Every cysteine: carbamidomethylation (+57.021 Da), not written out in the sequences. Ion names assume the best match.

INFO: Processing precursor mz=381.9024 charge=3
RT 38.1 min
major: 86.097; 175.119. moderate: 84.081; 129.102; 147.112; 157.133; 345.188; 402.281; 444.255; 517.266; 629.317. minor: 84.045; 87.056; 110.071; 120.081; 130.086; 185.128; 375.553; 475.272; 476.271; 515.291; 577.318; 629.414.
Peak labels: 84.081 = K-NH3 immonium, 86.097 = L/I immonium, 87.056 = N immonium, 129.102 = y1-H2O, 130.086 = y1-NH3, 147.112 = y1, 345.188 = b3, 402.281 = y3, 444.255 = b4, 515.291 = b5, 629.414 = y5
Peptide: RSTVANIVRK
Posterior probability: 99%
Modified residues: none
Elemental formula: C48H90N18O14
Calculated mass: 1142.6884 Da
Precursor mass error: -2.6 ppm
Source protein: ATP synthase subunit alpha (atpA, Q88BX2)
Location: 203-212
Observed mass: 1142.685 Da

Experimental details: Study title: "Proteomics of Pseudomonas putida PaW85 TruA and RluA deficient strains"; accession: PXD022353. The sample was prepared from Pseudomonas putida KT2440. Conditions of this sample: strain: PaW85 (KT2440 isogenic); material: whole cells; genotype: wild type; medium: M9 glucose + casamino acids; time: mid-log phase. Protease used: trypsin. Spectrometer: LTQ Orbitrap XL.